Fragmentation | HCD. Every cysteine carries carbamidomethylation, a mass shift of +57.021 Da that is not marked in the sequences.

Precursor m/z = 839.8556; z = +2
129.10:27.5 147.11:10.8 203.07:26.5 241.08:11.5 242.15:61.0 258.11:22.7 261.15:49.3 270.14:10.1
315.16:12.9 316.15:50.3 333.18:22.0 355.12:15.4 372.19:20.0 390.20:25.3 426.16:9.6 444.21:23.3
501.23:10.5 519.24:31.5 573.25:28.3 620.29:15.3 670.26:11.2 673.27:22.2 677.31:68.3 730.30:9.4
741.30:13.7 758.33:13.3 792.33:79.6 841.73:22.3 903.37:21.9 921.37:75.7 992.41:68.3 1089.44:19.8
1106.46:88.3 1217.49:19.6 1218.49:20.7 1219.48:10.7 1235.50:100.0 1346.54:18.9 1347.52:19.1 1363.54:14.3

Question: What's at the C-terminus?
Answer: Lysine (K)

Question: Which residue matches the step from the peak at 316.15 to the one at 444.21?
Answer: Taking the difference yields 128.06, in agreement with glutamine (Q), residue mass 128.06.

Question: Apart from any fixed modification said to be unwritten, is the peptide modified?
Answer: No modifications to list.

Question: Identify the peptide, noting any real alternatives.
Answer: SDLQENAEDGTEENK
Confidence: very strong

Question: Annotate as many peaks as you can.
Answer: 129.10 = y1-H2O; 147.11 = y1; 203.07 = b2; 242.15 = int. LQ; 258.11 = int. QE; 261.15 = y2; 316.15 = b3; 372.19 = y3-H2O; 390.20 = y3; 444.21 = b4; 501.23 = y4-H2O; 519.24 = y4; 573.25 = b5; 620.29 = y5; 670.26 = b6-NH3; 673.27 = y12-H2O(2+); 677.31 = y6; 741.30 = b7-NH3; 758.33 = b7; 792.33 = y7; 903.37 = y8-H2O; 921.37 = y8; 992.41 = y9; 1089.44 = y10-NH3; 1106.46 = y10; 1217.49 = y11-H2O; 1218.49 = y11-H2O+i; 1235.50 = y11; 1346.54 = y12-NH3

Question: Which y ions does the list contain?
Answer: y1, y2, y3, y4, y5, y6, y7, y8, y9, y10 and y11.

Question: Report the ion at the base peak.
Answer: The peak at m/z 1235.50 is y11: the last 11 residues (ENAEDGTEENK), charge 1+.

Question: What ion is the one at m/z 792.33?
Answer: The peak at m/z 792.33 is the ion y7, which here means the last 7 residues (DGTEENK), charge 1+.

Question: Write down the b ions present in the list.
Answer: b2, b3, b4, b5 and b7.